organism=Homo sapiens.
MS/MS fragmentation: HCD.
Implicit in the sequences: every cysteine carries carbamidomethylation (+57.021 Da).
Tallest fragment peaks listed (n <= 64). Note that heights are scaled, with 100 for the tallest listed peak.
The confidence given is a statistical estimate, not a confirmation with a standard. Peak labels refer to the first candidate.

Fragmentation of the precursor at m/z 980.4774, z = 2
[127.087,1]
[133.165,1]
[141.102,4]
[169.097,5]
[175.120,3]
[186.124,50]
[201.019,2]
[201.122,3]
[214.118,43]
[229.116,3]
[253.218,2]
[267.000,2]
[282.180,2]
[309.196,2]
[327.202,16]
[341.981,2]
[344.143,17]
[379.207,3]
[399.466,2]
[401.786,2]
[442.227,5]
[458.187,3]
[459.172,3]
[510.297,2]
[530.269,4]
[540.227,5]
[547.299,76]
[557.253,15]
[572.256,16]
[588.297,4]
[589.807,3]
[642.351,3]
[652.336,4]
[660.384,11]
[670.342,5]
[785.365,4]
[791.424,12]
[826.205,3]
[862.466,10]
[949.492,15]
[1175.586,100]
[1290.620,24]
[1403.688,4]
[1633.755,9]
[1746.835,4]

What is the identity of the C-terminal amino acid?
R (arginine).

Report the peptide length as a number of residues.
Residue count: 18.

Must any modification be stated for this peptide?
Negative.

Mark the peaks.
internal PA-CO 141.102 | internal PA 169.097 | y1 175.120 | a2 186.124 | internal LD-CO 201.122 | b2 214.118 | internal LD 229.116 | internal LPA 282.180 | b3-H2O 309.196 | b3 327.202 | internal LDD 344.143 | y3 379.207 | b4 442.227 | internal DDLD 459.172 | y5-NH3 530.269 | b5-NH3 540.227 | y5 547.299 | b5 557.253 | y11++ 588.297 | b6-H2O 652.336 | y6 660.384 | b6 670.342 | b7 785.365 | y7 791.424 | y8 862.466 | y9 949.492 | y11 1175.586 | y12 1290.620 | y13 1403.688 | y15 1633.755 | y16 1746.835

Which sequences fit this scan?
1. NVLDDLDPESAMLPAGFR: 0.99

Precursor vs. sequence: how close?
Calculation gives m/z 980.4777, hence an error of -0.3 ppm.

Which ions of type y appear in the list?
y1, y3, y5, y6, y7, y8, y9, y11, y12, y13, y15 and y16.

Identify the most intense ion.
m/z 1175.586 is labelled y11, which refers to the last 11 residues (PESAMLPAGFR), charge 1+.